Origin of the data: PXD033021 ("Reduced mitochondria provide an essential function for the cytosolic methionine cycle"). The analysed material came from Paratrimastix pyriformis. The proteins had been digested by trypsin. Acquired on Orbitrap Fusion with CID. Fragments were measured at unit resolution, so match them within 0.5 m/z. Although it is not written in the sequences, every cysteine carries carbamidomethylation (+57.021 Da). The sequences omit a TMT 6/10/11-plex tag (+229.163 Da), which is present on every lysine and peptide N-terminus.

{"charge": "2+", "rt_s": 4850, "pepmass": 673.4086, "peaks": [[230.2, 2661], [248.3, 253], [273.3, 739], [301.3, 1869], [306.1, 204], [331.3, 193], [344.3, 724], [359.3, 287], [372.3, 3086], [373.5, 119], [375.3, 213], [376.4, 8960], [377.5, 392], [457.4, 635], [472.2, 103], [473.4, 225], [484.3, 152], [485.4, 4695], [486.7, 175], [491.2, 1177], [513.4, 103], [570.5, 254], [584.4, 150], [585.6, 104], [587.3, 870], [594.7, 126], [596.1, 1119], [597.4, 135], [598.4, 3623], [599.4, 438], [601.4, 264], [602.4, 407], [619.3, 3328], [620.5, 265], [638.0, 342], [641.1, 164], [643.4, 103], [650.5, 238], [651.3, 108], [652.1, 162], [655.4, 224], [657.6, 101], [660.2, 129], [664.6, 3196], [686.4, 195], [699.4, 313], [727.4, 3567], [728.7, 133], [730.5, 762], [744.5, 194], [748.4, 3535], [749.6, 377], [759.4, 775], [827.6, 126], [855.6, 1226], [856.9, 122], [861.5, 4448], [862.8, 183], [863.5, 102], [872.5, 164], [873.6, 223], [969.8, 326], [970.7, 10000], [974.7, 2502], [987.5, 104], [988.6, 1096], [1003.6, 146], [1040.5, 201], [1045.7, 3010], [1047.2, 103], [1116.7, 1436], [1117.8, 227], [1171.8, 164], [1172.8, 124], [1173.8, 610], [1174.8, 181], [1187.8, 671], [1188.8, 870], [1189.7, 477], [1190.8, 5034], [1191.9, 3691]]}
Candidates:
  AALLEQDK: 99%
Molecular formula: C54[13C]8H106N12[15N]2O18
Calculated monoisotopic mass: 1344.8019 Da
Intensity explained: 71%
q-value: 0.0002
Protein: Pre-mRNA-processing factor 6 (PAPYR_10087, A0ABQ8U9I2)
Residues: 252-259
Species: Paratrimastix pyriformis
Observed mass: 1344.803 Da
Residues whose order the peaks leave open: none
Assigned peaks:
970.7: b7
376.4: y1
485.4: b3
861.5: y5
598.4: b4
727.4: b5
748.4: y4
619.3: y3
664.6: precursor-H2O^2
372.3: b2
1045.7: y7
974.7: y6
301.3: b1
855.6: b6
491.2: y2
730.5: y4-H2O
273.3: a1
344.3: a2
457.4: a3
599.4: b4 isotope
602.4: y3-NH3
377.5: y1 isotope
699.4: a5
359.3: y1-NH3
601.4: y3-H2O
570.5: a4
473.4: y2-H2O